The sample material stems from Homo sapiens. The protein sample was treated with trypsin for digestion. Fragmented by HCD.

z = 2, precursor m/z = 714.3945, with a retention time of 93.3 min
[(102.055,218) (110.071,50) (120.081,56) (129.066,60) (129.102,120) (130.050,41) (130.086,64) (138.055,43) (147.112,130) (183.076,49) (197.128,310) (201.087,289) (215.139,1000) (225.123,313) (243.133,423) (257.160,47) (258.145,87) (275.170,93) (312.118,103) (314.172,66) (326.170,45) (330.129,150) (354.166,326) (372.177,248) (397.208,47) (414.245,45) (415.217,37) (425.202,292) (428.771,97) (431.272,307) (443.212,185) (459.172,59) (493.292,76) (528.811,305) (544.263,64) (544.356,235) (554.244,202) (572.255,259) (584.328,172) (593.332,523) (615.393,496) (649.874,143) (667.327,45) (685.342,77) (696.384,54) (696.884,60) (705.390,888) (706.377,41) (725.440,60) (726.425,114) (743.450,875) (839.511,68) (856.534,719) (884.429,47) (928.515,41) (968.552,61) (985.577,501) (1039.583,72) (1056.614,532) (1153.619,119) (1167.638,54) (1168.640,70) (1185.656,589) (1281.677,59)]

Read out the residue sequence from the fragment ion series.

The precursor has m/z 714.3945 and charge 2+, which gives a neutral mass of 1426.774 Da.

y series, read from the C-terminus, starting from water plus a proton (19.018):
y1 147.112: +128.094 = K
y2 275.170: +128.058 = Q
y3 431.272: +156.102 = R
y4 544.356: +113.084 = L/I
y5 615.393: +71.037 = A
y6 743.450: +128.057 = Q
y7 856.534: +113.084 = L/I
y8 985.577: +129.043 = E
y9 1056.614: +71.037 = A
y10 1185.656: +129.042 = E
From: last y ion; to: whole peptide (MH+); difference: 242.13 = maybe E + L/I, or K + N; order not shown

b ladder (N-terminus first), start = proton (1.007):
b2 243.133: +242.126 = maybe E + L/I, or K + N; order not shown
b3 372.177: +129.044 = E
b4 443.212: +71.035 = A
b5 572.255: +129.043 = E
b6 685.342: +113.087 = L/I
b8 884.429: +199.087 = maybe A + Q; order not shown
b10 1153.619: +269.190 = maybe L/I + R; order not shown
b11 1281.677: +128.058 = Q
The whole peptide (MH+ - H2O) lies 128.09 above the last b ion, matching K

From these steps alone: [242.126 Da]EAELQALRQK. Each L may be isoleucine.

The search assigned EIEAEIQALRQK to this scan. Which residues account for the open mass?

EI weighs 242.127, for the gap of 242.126.
The whole peptide comes to 1426.778 Da, against 1426.774 measured.

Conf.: almost certain, 99%
Peak annotations: 215.14 [a2], 705.39 [p-H2O 2+], 743.45 [y6], 856.53 [y7], 1185.66 [y10], 1056.61 [y9], 593.33 [y10 2+], 985.58 [y8], 615.39 [y5], 243.13 [b2], 354.17 [b3-H2O], 225.12 [b2-H2O], 431.27 [y3], 528.81 [y9 2+], 425.20 [b4-H2O], 201.09 [int EA], 572.26 [b5], 372.18 [b3], 544.36 [y4], 102.06 [a1], 554.24 [b5-H2O], 443.21 [b4], 584.33 [y10-H2O 2+], 330.13 [int EAE], 649.87 [y11 2+], 147.11 [y1], 129.10 [y1-H2O], 1153.62 [b10], 726.43 [y6-NH3], 312.12 [int EAE-H2O], 428.77 [y7 2+], 275.17 [y2], 258.15 [y2-NH3], 685.34 [b6], 493.29 [y8 2+], 1039.58 [y9-NH3], 1168.64 [y10-NH3], 839.51 [y7-NH3], 314.17 [int IEA], 130.09 [y1-NH3], 544.26 [a5], 968.55 [y8-NH3], 1281.68 [b11], 1167.64 [y10-H2O], 183.08 [int EA-H2O], 257.16 [y2-H2O], 884.43 [b8], 414.25 [y3-NH3], 667.33 [b6-H2O], 415.22 [a4]